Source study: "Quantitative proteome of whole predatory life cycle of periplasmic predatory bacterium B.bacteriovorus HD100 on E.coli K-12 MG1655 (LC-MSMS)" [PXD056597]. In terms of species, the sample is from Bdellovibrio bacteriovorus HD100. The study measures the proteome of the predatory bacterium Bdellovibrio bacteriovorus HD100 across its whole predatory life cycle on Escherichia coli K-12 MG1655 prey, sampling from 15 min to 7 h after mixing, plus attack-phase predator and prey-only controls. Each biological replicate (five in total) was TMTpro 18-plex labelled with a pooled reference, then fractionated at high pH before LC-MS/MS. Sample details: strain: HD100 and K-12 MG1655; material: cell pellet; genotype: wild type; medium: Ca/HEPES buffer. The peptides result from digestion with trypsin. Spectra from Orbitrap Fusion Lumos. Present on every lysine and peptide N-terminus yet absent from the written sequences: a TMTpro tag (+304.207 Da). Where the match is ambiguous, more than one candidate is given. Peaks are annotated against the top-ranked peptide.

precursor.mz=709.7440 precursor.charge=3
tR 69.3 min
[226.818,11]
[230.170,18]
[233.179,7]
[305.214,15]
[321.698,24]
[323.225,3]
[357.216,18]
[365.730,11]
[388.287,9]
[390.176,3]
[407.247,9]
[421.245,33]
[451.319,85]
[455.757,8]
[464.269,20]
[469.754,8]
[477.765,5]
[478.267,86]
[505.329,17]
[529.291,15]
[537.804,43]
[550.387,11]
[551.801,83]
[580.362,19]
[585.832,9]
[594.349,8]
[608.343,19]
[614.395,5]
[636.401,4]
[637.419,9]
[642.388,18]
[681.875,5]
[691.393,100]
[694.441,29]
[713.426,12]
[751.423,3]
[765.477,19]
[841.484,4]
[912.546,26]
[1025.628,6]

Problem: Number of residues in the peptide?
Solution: 14 residues long.

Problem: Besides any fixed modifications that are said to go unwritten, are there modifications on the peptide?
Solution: No modifications to list.

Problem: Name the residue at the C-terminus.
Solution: That is lysine (K).

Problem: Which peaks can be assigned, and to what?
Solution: 451.319 [y1 +K]; 550.387 [y2 +V]; 637.419 [y3 +S]; 694.441 [y4 +G]; 765.477 [y5 +A]; 912.546 [y6 +F]; 1025.628 [y7 +I]; 505.329 [b2 +TV]; 642.388 [b3 +H]; 321.698 [b3++]; 713.426 [b4 +A]; 357.216 [b4++]; 841.484 [b5 +Q]; 421.245 [b5++]; 478.267 [b6++ +N]; 551.801 [b7++ +F]; 608.343 [b8++ +I]; 681.875 [b9++ +F]; 469.754 [b6-NH3++]; 614.395 [a3]; 390.176 [internal QNF]; 305.214 [intact tag]

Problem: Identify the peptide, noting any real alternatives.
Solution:
1) TVHAQNFIFAGSVK, 99%

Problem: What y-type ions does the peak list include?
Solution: y1, y2, y3, y4, y5, y6 and y7.

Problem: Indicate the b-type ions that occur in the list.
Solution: b2, b3, b4, b5, b6, b7, b8 and b9.

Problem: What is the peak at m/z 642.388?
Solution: The peak at m/z 642.388 is assigned to b3, which represents the first 3 residues (TVH), charge 1+.

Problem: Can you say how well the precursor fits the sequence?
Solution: We calculate m/z 709.7451, so the error is -1.5 ppm.